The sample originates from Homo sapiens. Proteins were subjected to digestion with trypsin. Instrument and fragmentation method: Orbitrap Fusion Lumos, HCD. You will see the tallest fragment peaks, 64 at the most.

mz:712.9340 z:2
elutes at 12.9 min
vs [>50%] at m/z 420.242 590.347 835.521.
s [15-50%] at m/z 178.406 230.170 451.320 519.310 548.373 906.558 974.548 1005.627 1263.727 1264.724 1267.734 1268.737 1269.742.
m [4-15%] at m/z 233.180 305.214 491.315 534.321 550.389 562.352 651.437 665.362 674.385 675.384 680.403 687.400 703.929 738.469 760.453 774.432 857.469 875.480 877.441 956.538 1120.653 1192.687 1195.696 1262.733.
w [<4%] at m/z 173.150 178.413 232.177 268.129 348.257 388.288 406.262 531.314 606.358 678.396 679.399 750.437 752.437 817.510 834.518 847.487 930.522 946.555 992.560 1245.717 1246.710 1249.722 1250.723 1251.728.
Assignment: [TMTpro]-DVAPSTVK[TMTpro]
ID confidence: confident, 99%
Other possibilities: none
Modified residues: a TMTpro tag on the N-terminus and a TMTpro tag on K8; Molecular formula: C51[13C]14H111N11[15N]4O19; Monoisotopic mass: 1423.8532 Da; Mass error: +0.2 ppm; Source protein: Microtubule-associated protein 4 (MAP4, P27816); Residues: 491-498; Residues the ladder does not order: none
Labelled peaks: 451.320 (y1), 550.389 (y2), 651.437 (y3), 738.469 (y4), 835.521 (y5), 906.558 (y6), 1005.627 (y7), 420.242 (b1), 519.310 (b2), 590.347 (b3), 687.400 (b4), 774.432 (b5), 875.480 (b6), 974.548 (b7), 817.510 (y5-H2O), 857.469 (b6-H2O), 956.538 (b7-H2O), 491.315 (a2), 562.352 (a3), 847.487 (a6), 946.555 (a7), 703.929 (precursor-H2O++), 305.214 (tag ion)